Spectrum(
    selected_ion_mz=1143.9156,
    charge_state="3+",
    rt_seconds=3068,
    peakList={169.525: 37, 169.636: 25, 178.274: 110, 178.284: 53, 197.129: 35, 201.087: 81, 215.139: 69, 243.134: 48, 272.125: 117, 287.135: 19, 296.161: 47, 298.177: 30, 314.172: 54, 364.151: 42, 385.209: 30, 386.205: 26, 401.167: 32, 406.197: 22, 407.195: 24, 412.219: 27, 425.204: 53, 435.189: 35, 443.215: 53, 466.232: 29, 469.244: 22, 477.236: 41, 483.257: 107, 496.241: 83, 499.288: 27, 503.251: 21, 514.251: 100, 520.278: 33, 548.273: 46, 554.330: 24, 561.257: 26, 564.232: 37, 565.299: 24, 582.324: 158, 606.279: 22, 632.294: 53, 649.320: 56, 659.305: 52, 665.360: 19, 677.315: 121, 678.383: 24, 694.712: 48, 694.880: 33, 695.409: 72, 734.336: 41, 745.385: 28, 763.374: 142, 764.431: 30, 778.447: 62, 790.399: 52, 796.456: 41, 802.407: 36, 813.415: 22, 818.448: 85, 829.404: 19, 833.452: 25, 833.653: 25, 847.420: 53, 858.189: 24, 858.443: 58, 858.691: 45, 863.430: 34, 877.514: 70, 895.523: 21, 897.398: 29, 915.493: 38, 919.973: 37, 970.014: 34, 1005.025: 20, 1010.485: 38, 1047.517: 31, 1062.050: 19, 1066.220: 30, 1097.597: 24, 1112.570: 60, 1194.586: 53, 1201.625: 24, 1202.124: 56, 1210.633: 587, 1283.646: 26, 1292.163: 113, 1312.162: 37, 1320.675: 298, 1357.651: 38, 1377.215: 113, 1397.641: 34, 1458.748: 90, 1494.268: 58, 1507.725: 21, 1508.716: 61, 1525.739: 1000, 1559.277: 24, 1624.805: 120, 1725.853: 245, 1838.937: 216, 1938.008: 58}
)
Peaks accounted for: 197.129: internal-PV; 201.087: internal-AE; 215.139: a2; 243.134: b2; 272.125: internal-AEA; 287.135: internal-TNA; 296.161: b3-18; 298.177: internal-PVT; 314.172: b3; 364.151: internal-EAY; 385.209: internal-IAEA; 386.205: internal-VTNA; 412.219: internal-PVTN; 425.204: b4-18; 435.189: internal-AEAY; 443.215: b4; 477.236: internal-EAYL; 483.257: internal-PVTNA; 496.241: b5-18; 514.251: b5; 582.324: internal-PVTNAV; 649.320: a6; 659.305: b6-18; 677.315: b6; 763.374: y13^2+; 790.399: b7; 818.448: y7; 829.404: b8-18; 847.420: b8; 863.430: y15^2+; 919.973: y16^2+; 1005.025: y18^2+; 1010.485: b9; 1047.517: y9; 1062.050: y19^2+; 1112.570: y20^2+; 1194.586: y10; 1201.625: y22-18^2+; 1202.124: y22-17^2+; 1210.633: y22^2+; 1283.646: y23-17^2+; 1292.163: y23^2+; 1312.162: y24-17^2+; 1320.675: y24^2+; 1357.651: y11; 1377.215: y25^2+; 1458.748: y26^2+; 1494.268: y27^2+; 1507.725: y13-18; 1508.716: y13-17; 1525.739: y13; 1624.805: y14; 1725.853: y15; 1838.937: y16; 1938.008: y17
Proposed peptide: EIAEAYLGYPVTNAVITVPAYFNDSQRQATK (very strong)
Modifications: none
Chemical formula: C155H237N39O49
Error: -0.1 ppm
Protein: Heat shock 70 kDa protein 1A (HSPA1A, P0DMV8)
Residues: 129-159
Taxon: Homo sapiens
Precursor neutral mass: 3428.725 Da
Residues whose order the peaks leave open: E1-I2, P10-V11, P19-A20, N23-D24, S25-K31

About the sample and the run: The study's record names Homo sapiens and Mus musculus. Sample details: genotype: JMJD5 catalytically dead mutant. enzyme=trypsin. Data were collected with HCD fragmentation on Orbitrap Fusion Lumos.